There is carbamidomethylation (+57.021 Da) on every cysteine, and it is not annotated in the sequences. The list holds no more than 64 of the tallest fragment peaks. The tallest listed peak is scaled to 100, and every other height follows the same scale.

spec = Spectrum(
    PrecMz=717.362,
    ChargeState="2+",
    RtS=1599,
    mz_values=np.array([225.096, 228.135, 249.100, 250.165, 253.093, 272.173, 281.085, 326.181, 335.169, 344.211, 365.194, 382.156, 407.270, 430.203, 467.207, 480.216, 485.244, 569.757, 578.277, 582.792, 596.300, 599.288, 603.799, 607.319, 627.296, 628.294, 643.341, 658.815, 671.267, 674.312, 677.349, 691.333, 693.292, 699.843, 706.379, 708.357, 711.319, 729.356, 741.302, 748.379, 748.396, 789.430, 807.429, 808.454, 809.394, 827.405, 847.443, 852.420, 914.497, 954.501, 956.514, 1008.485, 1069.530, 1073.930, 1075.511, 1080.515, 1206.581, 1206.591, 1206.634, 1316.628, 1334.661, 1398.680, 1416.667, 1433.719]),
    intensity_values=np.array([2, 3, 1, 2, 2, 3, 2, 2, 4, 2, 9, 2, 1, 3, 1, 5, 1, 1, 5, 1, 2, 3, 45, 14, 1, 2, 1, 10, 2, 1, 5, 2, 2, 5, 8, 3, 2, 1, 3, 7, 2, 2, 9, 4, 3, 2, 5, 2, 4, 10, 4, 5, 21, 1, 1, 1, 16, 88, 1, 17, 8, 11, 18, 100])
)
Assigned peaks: 272.173 (y2), 607.319 (y5), 706.379 (y6), 807.429 (y7), 954.501 (y8), 1069.530 (y9), 1206.591 (y10), 603.799 (y10²⁺), 1334.661 (y11), 228.135 (b2), 365.194 (b3), 480.216 (b4), 627.296 (b5), 827.405 (b7), 326.181 (y3-NH3), 789.430 (y7-H2O), 1316.628 (y11-H2O), 658.815 (y11-H2O²⁺), 711.319 (b6-NH3), 809.394 (b7-H2O), 708.357 (p-H2O²⁺), 1433.719 (p), 225.096 (internal HD-CO), 253.093 (internal HD)
Suggested sequence: VQHDFTVTYAPR
Confidence: 0.99
Theoretical neutral mass: 1432.7099 Da | From protein: TonB-dependent outer membrane receptor ChvT (chvT, A0A0H3CCA6) | Position in protein: 1038-1049 | Species: Caulobacter vibrioides | Neutral mass: 1432.709 Da | Order not shown by the fragments: T8-A10, P11-R12

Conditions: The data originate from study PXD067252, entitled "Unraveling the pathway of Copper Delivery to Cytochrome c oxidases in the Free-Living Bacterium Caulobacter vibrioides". Organism of origin: Caulobacter vibrioides NA1000. Experimental condition: strain: NA1000; material: whole cells. The proteins were cleaved with trypsin. The instrument in this experiment was timsTOF Pro.